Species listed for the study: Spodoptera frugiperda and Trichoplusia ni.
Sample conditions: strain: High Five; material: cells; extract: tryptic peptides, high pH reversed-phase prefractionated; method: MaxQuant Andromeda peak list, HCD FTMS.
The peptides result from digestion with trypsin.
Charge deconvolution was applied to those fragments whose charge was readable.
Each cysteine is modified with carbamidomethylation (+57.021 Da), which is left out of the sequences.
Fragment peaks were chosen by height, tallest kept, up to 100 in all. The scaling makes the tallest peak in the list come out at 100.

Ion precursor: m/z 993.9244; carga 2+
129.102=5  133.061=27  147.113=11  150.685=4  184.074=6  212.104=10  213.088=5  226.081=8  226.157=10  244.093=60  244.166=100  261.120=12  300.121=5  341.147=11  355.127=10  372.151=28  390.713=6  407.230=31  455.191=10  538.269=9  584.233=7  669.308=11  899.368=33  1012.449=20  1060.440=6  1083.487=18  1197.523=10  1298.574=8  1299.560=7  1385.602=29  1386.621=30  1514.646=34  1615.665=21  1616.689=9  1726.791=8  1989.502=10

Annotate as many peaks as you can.
147.11: y1
244.17: y2
407.23: y3
538.27: y4
669.31: y5
899.37: y7
1012.45: y8
1083.49: y9
1197.52: y10
1298.57: y11
1385.60: y12
1514.65: y13
244.09: b2
372.15: b3
129.10: y1-H2O
226.16: y2-H2O
226.08: b2-H2O
355.13: b3-NH3
455.19: b4-H2O
584.23: b5-H2O

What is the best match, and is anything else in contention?
DQQTESTNALDDMMYPK (0.99)